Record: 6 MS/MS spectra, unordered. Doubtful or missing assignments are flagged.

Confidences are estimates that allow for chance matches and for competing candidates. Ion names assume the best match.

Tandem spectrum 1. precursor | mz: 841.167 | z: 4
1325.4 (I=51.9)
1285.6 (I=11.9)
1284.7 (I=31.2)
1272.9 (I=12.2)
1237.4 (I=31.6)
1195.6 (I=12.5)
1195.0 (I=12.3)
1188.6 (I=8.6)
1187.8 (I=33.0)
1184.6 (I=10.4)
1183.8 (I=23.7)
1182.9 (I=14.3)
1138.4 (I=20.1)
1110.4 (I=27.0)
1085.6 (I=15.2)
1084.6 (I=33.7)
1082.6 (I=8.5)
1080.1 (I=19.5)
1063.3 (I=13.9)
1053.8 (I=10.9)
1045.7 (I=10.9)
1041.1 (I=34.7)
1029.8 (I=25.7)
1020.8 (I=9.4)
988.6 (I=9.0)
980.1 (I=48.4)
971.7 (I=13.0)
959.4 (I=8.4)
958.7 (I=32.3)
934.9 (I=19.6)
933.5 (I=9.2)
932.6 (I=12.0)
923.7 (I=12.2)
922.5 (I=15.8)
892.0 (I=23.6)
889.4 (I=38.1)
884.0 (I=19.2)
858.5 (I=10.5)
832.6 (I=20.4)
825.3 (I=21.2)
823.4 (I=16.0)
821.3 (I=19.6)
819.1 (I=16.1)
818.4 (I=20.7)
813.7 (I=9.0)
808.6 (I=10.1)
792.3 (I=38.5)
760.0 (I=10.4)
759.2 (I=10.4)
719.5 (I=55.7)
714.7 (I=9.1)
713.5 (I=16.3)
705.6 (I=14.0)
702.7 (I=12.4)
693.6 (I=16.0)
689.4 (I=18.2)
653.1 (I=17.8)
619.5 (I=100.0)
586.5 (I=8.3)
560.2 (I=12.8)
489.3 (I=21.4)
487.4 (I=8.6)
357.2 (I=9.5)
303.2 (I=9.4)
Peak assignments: y23 2+ (1325.4) | y17 2+ (980.1) | b19 3+ (792.3) | y7 (889.4) | y25 3+ (1041.1) | b19 2+ (1187.8) | b24 3+ or b15-H2O 2+ (958.7) | b20 2+ (1237.4) | y18 2+ (1029.8) | b22 3+ (892.0) | y3 (489.3) | b20 3+ (825.3) | y6 (818.4) | b18 2+ (1138.4) | y14 2+ (821.3) | y19 2+ (1080.1) | y23 3+ (884.0) | y5 (689.4) | b9 2+ (653.1) | b4 (713.5) | y16 2+ (922.5) | y4 (560.2) | b10 2+ (702.7) | y21 2+ (1195.0) | b21 2+ (1272.9) | b4 2+ (357.2) | b25 3+ or y18-H2O 2+ (1020.8) | y2 (303.2) | y8 (988.6) | b6 2+ (487.4) | y15 3+ (586.5)
Candidate peptides: {"IQNK(+229.16)PYTETVDSDGRPDEVVAEEAWQR": "confident, 99%"}
Intensity explained: 53%
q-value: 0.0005

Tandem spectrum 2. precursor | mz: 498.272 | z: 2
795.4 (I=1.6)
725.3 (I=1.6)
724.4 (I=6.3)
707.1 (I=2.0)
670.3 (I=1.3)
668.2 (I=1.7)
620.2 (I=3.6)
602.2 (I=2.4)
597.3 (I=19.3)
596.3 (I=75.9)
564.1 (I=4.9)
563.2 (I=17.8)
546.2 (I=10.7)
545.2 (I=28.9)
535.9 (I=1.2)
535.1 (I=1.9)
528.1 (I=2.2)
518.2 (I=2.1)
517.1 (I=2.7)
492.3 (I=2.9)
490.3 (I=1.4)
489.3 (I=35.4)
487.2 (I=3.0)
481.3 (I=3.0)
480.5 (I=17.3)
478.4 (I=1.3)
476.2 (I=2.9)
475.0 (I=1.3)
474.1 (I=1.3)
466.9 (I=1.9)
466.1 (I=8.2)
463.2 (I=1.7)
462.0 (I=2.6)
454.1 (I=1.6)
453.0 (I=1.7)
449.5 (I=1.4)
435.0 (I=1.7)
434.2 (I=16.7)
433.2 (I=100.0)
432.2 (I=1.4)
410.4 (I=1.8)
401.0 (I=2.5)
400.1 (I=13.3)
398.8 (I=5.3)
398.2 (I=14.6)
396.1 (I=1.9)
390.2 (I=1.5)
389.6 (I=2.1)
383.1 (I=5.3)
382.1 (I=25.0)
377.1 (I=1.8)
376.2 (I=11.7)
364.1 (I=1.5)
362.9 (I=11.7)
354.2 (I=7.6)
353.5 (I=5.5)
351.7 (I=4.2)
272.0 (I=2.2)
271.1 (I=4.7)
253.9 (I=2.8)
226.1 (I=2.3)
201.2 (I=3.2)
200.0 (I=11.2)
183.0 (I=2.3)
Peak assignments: y2 (433.2) | y3 (596.3) | prec-H2O 2+ (489.3) | b5-H2O (545.2) | b4-H2O (382.1) | y3 isotope (597.3) | b5 (563.2) | y2 isotope (434.2) | y5 2+ (398.2) | b4 (400.1) | y4 2+ (362.9) | y1 (376.2) | y4 (724.4) | b5 isotope (564.1) | b6 (620.2) | b4 isotope (401.0) | b6-H2O (602.2) | b2-H2O (183.0) | b3 (272.0) | y1 isotope (377.1) | y4 isotope (725.3)
Candidate peptides: {"EAAQYGK(+229.16)": "confident, 99%"}
Intensity explained: 73%
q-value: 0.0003

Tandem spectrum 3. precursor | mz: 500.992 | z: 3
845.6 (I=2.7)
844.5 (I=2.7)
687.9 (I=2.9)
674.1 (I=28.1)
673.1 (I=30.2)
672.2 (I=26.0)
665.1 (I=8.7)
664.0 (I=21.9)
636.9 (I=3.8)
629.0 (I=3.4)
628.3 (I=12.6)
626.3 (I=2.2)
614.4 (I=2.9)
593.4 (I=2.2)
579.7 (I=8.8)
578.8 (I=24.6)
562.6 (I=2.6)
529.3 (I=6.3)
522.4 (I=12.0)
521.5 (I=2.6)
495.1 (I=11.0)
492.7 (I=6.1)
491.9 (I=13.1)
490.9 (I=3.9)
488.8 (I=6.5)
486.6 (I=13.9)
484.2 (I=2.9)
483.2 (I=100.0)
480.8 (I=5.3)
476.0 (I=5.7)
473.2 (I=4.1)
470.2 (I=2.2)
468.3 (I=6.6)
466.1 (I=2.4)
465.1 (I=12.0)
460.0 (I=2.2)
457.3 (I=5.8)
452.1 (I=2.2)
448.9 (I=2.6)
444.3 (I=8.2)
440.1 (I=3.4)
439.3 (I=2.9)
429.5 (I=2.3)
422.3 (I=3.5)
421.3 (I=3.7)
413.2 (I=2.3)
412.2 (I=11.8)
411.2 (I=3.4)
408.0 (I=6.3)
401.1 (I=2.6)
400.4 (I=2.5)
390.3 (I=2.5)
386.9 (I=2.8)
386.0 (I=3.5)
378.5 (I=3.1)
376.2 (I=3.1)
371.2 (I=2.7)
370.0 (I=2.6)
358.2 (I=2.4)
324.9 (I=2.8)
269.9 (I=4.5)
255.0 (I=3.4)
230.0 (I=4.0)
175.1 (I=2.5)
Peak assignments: b6 2+ (578.8) | b8 2+ (664.0) | b4 2+ (486.6) | b7 2+ (628.3) | b5 2+ (522.4) | prec-H2O 3+ (495.1) | y5 (529.3) | y1 (175.1)
Candidate peptides: {"(+229.16)-KK(+229.16)QEALVAR": "possible, 50%", "K(+229.16)K(+229.16)QEALVAR": "unlikely, 30%", "other": "unlikely, 20%"}

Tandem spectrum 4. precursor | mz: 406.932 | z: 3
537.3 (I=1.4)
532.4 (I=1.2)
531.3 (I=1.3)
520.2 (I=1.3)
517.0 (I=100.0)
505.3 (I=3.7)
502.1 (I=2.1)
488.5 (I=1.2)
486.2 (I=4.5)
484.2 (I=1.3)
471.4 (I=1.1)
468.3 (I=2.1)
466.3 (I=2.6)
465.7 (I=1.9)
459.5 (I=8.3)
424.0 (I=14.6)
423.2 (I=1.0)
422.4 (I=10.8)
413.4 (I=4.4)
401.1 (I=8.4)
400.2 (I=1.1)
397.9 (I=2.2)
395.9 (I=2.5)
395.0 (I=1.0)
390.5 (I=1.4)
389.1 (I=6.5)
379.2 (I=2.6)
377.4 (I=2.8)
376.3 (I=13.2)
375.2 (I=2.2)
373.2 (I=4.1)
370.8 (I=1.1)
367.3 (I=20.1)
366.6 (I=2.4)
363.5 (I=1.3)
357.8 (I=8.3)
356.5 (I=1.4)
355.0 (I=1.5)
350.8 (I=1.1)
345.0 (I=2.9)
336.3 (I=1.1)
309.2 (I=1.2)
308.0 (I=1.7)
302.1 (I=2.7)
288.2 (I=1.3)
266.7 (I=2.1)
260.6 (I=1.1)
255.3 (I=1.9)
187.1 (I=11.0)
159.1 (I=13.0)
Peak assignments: y5 2+ (517.0) | y2 2+ (367.3) | y3 2+ (424.0) | y1 (376.3) | a2 (159.1) | b2 or b4 2+ (187.1) | b6 2+ (422.4) | prec-H2O 3+ (401.1) | y4 2+ (459.5) | b5 (486.2) | b4 (373.2) | y1 isotope (377.4) | b3 (302.1) | b5-H2O (468.3)
Candidate peptides: {"SVDALK(+229.16)K(+229.16)": "confident, 99%"}
Intensity explained: 74%
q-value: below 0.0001

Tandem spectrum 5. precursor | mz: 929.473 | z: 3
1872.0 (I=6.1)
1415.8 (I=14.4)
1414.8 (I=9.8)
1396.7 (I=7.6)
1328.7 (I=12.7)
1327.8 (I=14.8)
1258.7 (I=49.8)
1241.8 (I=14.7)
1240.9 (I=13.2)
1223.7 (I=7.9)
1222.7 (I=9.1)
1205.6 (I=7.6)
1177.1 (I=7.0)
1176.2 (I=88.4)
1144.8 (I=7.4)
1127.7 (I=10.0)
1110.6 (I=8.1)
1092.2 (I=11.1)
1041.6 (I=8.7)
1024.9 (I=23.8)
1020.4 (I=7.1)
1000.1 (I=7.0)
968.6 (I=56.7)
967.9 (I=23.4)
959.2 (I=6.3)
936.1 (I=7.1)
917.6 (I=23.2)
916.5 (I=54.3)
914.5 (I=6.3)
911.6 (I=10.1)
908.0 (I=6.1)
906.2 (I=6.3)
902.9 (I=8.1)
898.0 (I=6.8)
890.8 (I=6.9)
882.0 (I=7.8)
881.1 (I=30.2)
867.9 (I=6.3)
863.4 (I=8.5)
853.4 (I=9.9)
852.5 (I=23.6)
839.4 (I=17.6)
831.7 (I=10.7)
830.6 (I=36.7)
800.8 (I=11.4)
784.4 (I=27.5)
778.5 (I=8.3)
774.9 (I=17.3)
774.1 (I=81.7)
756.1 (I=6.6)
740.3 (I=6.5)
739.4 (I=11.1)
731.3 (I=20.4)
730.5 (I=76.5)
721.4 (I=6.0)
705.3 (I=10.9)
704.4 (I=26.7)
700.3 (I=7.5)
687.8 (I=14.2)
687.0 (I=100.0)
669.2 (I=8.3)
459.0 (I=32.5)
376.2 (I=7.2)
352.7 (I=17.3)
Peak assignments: y11 2+ (687.0) | y13 2+ (774.1) | y12 2+ (730.5) | y6 (916.5) | y14 2+ (830.6) | y6 2+ (459.0) | y15 2+ (881.1) | y4 (704.4) | y18 2+ (1024.9) | b8 (852.5) | y17 2+ (967.9) | y6 isotope (917.6) | y4 2+ (352.7) | b13 (1327.8) | b13 isotope (1328.7) | b7 (739.4) | y4 isotope (705.3) | b11 (1127.7) | b8 isotope (853.4) | b14 (1414.8) | b12-H2O (1222.7) | b11-NH3 (1110.6) | b12-H2O isotope (1223.7) | b14-H2O (1396.7) | y1 (376.2) | b19 2+ (936.1) | b7 isotope (740.3)
Candidate peptides: {"SAIPEQIISSTLSSPSSNAPDPC(+57.02)AK(+229.16)": "probable, 90%"}
Intensity explained: 56%
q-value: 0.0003

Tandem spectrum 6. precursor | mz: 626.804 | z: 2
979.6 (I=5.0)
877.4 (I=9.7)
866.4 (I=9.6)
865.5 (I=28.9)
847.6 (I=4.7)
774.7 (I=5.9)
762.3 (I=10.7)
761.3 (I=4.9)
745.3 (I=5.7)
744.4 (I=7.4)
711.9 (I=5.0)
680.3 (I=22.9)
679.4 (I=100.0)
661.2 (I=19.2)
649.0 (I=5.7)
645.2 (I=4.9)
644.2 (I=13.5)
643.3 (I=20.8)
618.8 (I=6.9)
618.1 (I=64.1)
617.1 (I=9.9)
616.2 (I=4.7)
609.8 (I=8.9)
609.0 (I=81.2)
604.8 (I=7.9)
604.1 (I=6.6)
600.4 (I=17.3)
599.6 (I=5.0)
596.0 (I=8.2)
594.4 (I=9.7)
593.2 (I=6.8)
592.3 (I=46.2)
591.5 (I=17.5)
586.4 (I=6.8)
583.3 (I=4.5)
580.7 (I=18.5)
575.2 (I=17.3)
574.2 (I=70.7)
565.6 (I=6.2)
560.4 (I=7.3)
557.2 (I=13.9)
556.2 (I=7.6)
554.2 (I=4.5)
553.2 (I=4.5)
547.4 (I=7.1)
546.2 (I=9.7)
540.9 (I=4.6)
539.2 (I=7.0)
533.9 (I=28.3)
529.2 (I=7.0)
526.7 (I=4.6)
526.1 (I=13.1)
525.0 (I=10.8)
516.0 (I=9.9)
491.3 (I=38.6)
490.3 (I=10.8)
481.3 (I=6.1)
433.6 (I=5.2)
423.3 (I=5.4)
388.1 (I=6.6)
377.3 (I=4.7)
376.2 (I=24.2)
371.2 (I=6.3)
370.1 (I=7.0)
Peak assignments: y4 (679.4) | b5 (574.2) | prec-H2O 2+ (618.1) | y3 (592.3) | y2 (491.3) | y5 (865.5) | y7 2+ (533.9) | y1 (376.2) | y4 isotope (680.3) | b6-H2O (643.3) | b6 (661.2) | b5 isotope (575.2) | b5-NH3 (557.2) | y6 2+ (490.3) | b7 (762.3) | b8 (877.4) | a5 (546.2) | y5 isotope (866.4) | b5-H2O (556.2) | b4-H2O (370.1) | y3 isotope (593.2) | b4 (388.1) | y6 (979.6) | y1 isotope (377.3)
Candidate peptides: {"DASNWSTDK(+229.16)": "confident, 99%"}
Intensity explained: 60%
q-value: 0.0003

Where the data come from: Organism of origin: Homo sapiens. Chemoproteomic target identification for a tau-aggregate clearing compound: SH-SY5Y cells were treated with photoaffinity/alkyne probe compounds with or without excess competitor compound, and probe-labelled proteins were enriched and quantified by TMT multiplexing. The study aims to find the protein targets (e.g. ER thioredoxin-domain proteins) that mediate tau aggregate clearance. Sample conditions: strain: SH-SY5Y; material: cell lysate; extract: streptavidin enrichment of probe-labelled proteins. For digestion, trypsin was used. The mass spectrometer used was Orbitrap Fusion Lumos, with CID as the fragmentation method. Fragment m/z values are accurate only to about 0.5.